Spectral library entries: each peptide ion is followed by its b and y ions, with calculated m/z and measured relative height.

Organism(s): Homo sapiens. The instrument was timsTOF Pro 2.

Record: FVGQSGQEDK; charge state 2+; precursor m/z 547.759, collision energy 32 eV
391.182,100 "y3"|519.241,31 "y4"|576.262,59 "y5"|663.294,66 "y6"|791.353,59 "y7"|848.374,72 "y8"|947.443,34 "y9"

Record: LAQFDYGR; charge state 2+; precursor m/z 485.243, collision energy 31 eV
395.204,66 "y3"|460.255,49 "b4"|510.231,59 "y4"|657.299,100 "y5"|785.358,46 "y6"|856.395,55 "y7"

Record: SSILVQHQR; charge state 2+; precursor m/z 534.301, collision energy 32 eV
288.155,32 "b3"|303.178,27 "y2"|401.239,41 "b4"|440.236,47 "y3"|568.295,31 "y4"|667.363,56 "y5"|780.448,100 "y6"|893.532,64 "y7"

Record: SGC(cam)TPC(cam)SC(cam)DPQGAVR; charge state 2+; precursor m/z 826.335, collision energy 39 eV
305.091,55 "b3"|402.246,49 "y4"|406.139,100 "b4"|627.357,76 "y6"|742.384,96 "y7"|902.415,43 "y8"|989.447,30 "y9"|1025.312,32 "b9"|
1246.530,79 "y11"|1250.423,33 "b11"|1347.578,37 "y12"

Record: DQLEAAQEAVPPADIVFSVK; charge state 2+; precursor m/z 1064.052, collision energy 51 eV
357.177,63 "b3"|480.282,55 "y4"|486.219,63 "b4"|557.257,19 "b5"|579.350,43 "y5"|628.294,78 "b6"|692.434,22 "y6"|756.352,33 "b7"|
807.461,33 "y7"|885.395,26 "b8"|956.432,75 "b9"|975.551,44 "y9"|1055.500,54 "b10"|1072.604,100 "y10"|1171.672,42 "y11"|1242.709,27 "y12"|
1371.752,59 "y13"|1570.848,6 "y15"

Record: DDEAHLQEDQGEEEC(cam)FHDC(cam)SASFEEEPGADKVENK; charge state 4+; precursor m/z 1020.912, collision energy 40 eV
341.146,28 "b6^2+"|360.104,33 "b3"|479.254,100 "y9^2+"|489.267,63 "y4"|568.200,45 "b5"|591.239,76 "b10^2+"|617.362,26 "y5"|672.818,100 "y12^2+"|
681.284,64 "b6"|748.792,55 "b13^2+"|803.426,47 "y7"|809.342,41 "b7"|860.447,33 "y8"|957.500,57 "y9"|1053.412,21 "b9"|1086.543,44 "y10"|
1092.906,67 "b18^2+"|1215.585,67 "y11"|1251.956,54 "b21^2+"|1295.472,81 "b22^2+"

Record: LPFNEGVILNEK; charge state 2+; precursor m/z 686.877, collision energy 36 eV
211.144,41 "b2"|276.155,42 "y2"|390.198,61 "y3"|472.255,25 "b4"|503.282,100 "y4"|601.298,31 "b5"|616.366,72 "y5"|658.320,32 "b6"|
715.435,23 "y6"|757.388,62 "b7"|772.456,50 "y7"|870.472,24 "b8"|901.499,32 "y8"|983.556,18 "b9"|1015.542,51 "y9"|1162.610,32 "y10"|
1226.642,23 "b11"|1259.663,28 "y11"